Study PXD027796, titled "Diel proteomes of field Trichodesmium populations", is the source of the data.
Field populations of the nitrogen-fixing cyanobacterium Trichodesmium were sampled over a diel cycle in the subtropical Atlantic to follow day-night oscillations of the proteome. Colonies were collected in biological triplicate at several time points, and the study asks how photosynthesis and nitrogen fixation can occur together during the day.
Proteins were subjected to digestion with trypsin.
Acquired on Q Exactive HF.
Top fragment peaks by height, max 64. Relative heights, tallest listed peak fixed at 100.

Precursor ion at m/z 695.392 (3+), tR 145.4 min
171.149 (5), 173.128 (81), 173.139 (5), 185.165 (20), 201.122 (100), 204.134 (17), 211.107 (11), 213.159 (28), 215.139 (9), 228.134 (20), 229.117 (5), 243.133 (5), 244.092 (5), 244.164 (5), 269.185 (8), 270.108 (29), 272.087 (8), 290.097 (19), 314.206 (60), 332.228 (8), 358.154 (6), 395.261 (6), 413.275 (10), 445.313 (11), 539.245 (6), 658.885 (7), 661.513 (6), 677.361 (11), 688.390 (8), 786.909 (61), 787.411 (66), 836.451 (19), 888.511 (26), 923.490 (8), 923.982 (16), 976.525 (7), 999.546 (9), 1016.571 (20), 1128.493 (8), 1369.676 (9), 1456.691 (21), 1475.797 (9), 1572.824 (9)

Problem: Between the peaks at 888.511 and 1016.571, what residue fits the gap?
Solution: Gap of 128.060 observed, consistent with residue mass 128.059 for glutamine (Q).

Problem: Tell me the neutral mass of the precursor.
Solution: M = (m/z − 1.00728) × 3 = 2083.154 Da.

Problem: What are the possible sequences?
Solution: {"SILVVPGDSTVQSIQDLKGK": 0.99}

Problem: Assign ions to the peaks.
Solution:
173.13,a2
185.17,int LV-CO
201.12,b2
204.13,y2
213.16,int LV
228.13,int VQ
229.12,int DL
244.09,int QD
270.11,int PGD
314.21,b3
332.23,y3
395.26,b4-H2O
413.28,b4
445.31,y4
688.39,y6
786.91,y15++
787.41,y15++ isotope
836.45,y16++
888.51,y8
999.55,y9-NH3
1016.57,y9
1572.82,y15

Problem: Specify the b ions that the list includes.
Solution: b2, b3 and b4.

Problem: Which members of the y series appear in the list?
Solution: y2, y3, y4, y6, y8, y9, y15 and y16.